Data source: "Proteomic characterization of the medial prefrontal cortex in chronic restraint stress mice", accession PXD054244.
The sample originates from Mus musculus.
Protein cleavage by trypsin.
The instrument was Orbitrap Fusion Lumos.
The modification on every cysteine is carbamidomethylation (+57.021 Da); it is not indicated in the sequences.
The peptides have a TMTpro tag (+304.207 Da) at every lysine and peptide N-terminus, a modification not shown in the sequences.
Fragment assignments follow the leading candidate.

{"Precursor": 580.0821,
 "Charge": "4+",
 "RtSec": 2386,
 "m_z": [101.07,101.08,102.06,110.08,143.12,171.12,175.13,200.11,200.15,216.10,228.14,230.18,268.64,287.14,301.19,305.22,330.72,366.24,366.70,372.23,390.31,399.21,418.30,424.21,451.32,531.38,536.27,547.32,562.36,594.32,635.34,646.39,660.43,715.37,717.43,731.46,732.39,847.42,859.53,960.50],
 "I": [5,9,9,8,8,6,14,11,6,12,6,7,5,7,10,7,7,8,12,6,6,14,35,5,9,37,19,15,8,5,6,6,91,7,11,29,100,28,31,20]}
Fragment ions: 200.11 (y3 2+), 268.64 (y4 2+), 287.14 (int(ATGG)), 305.22 (whole tag), 366.70 (y6 2+), 390.31 (a1), 399.21 (y3), 418.30 (b1), 424.21 (y7 2+), 531.38 (b2), 536.27 (y4), 594.32 (y11 2+), 635.34 (y5), 660.43 (b3), 715.37 (y6-NH3), 731.46 (b4), 732.39 (y6), 847.42 (y7), 859.53 (b5), 960.50 (y8)
Plausible peptides:
  LLEAQVATGGIIDPVHSHR, near certain, 98%
Modified residues: only the fixed ones; Molecular formula: C96[13C]7H170N28[15N]2O30; Explained intensity: 74%; Bonds covered: 12 of 18; Observed mass: 2316.299 Da